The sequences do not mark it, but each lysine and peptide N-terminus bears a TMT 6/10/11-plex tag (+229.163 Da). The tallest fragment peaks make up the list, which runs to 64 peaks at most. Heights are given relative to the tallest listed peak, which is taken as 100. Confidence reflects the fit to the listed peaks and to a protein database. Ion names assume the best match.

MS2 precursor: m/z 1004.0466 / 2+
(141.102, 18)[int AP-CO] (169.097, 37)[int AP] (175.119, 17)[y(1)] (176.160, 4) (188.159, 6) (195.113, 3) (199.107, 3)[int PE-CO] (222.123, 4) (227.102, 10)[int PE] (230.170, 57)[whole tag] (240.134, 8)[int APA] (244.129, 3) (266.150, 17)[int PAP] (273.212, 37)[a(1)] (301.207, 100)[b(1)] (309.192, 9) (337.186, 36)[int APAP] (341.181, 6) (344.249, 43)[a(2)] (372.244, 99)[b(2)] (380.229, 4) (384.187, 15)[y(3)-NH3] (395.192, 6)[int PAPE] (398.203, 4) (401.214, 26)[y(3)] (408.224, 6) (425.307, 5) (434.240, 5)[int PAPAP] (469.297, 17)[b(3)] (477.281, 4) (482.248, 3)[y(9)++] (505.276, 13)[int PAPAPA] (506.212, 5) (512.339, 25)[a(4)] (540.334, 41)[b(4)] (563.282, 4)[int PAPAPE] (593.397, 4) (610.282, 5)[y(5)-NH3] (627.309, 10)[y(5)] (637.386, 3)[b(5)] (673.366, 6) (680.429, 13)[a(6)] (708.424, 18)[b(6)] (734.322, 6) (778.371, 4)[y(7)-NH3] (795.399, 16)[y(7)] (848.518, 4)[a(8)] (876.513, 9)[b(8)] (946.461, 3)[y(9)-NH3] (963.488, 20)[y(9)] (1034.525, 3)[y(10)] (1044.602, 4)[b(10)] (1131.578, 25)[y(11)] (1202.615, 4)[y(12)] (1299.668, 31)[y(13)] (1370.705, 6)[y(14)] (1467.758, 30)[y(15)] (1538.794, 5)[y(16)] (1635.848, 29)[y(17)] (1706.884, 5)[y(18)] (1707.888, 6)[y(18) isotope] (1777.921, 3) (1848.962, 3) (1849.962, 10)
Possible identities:
  AAPAPAPAPAPAPAPEPER (confidence 0.99)
PTMs: only the fixed ones
Formula: C88[13C]4H144N23[15N]O26
Error: -0.1 ppm
Matched intensity: 90%
Bonds covered: 14 of 18
Protein's organism: Equus caballus
Order not fixed by the main ion series: P11-A12, P13-A14, P15-E16, P17-E18

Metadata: Taxonomy: Equus caballus. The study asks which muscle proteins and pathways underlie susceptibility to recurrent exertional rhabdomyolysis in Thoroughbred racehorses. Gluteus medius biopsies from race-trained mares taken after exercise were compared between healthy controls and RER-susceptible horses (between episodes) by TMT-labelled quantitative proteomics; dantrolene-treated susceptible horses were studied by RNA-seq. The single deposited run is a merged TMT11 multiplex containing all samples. The digesting enzyme was trypsin. Instrument for these spectra: Q Exactive HF.